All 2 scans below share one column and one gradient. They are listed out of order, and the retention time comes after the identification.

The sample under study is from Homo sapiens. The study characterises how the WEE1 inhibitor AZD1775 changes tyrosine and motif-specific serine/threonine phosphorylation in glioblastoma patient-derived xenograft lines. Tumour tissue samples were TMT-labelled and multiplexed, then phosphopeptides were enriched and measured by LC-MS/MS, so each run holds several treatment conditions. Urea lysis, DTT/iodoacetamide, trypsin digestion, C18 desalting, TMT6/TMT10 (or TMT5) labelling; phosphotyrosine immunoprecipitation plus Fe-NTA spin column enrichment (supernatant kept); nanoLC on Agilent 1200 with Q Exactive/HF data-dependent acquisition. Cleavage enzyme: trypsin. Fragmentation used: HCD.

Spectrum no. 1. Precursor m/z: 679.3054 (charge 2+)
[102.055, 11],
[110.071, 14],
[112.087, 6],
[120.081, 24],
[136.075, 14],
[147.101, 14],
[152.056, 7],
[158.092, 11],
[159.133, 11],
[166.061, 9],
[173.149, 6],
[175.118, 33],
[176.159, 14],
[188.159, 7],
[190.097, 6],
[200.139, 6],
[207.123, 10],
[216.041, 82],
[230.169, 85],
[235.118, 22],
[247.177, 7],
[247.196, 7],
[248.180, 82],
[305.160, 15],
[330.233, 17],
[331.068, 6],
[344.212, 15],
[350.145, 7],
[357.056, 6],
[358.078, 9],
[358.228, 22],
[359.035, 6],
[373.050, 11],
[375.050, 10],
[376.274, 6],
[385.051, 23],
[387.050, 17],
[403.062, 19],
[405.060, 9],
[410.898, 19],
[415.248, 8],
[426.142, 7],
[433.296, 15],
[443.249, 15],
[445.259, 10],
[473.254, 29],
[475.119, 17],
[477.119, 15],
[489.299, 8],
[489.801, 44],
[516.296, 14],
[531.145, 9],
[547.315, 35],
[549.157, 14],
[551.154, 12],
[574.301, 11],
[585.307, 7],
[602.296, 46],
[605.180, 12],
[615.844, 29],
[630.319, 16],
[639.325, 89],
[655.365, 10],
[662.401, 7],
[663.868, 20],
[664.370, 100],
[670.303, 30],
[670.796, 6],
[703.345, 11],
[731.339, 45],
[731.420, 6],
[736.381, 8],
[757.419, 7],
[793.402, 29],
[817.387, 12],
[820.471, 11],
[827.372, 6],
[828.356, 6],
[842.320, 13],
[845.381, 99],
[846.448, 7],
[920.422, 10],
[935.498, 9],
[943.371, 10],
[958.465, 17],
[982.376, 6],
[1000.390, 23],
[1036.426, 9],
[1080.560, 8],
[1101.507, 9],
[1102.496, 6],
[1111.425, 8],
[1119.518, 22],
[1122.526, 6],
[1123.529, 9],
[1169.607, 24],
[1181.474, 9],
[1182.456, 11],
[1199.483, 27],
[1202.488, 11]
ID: [TMT6plex]-QGTYGGY[Phospho]FR
Match probability: 90%
Assigned peaks: 112.087 = immonium R-17; 120.081 = immonium F; 136.075 = immonium Y; 158.092 = y1-17; 175.118 = y1; 216.041 = immonium Y(ph); 230.169 = tag ion; 305.160 = y2-17; 330.233 = a1; 358.228 = b1; 415.248 = b2; 516.296 = b3; 630.319 = prec-98^2; 670.303 = prec-18^2; 670.796 = prec-17^2; 736.381 = b5; 793.402 = b6; 842.320 = y6; 943.371 = y7; 982.376 = y8-18; 1000.390 = y8; 1036.426 = b7
RT: 43.2 min

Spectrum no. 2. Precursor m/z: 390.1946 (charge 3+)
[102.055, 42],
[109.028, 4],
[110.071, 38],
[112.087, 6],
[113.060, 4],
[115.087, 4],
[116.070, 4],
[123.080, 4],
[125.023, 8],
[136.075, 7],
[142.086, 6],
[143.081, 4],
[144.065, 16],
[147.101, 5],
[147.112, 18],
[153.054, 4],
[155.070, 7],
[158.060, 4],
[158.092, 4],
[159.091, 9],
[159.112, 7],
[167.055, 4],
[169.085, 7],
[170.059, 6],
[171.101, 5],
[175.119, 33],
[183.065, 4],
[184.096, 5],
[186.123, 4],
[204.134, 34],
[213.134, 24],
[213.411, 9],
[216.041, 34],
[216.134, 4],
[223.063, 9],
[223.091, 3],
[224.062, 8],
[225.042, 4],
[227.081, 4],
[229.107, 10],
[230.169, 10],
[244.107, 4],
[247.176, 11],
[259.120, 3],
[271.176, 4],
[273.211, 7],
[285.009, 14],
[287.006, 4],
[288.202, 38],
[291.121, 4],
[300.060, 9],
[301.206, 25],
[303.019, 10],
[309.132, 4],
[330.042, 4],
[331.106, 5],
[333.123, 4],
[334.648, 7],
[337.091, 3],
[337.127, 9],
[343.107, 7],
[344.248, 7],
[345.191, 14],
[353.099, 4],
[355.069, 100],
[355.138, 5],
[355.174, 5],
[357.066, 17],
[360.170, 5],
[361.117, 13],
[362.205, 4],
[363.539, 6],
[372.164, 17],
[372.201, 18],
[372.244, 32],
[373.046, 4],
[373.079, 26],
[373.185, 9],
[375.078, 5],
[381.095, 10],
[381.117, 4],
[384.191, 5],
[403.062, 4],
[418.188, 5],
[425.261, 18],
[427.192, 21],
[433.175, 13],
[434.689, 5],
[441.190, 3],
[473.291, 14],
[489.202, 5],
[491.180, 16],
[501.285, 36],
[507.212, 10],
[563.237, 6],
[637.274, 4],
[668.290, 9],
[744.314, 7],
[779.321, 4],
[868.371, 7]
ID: [TMT6plex]-AAEY[Phospho]HLR
Match probability: 99%
Assigned peaks: 102.055 = immonium E; 110.071 = immonium H; 112.087 = immonium R-17; 136.075 = immonium Y; 158.092 = y1-17; 175.119 = y1; 213.134 = y3^2; 216.041 = immonium Y(ph); 230.169 = tag ion; 271.176 = y2-17; 273.211 = a1; 288.202 = y2; 301.206 = b1; 334.648 = y4^2; 344.248 = a2; 372.244 = b2; 384.191 = prec-18^3; 425.261 = y3; 434.689 = y6^2; 441.190 = b5^2; 473.291 = a3; 501.285 = b3; 668.290 = y4; 744.314 = b4; 779.321 = y5-18; 868.371 = y6
RT: 19.4 min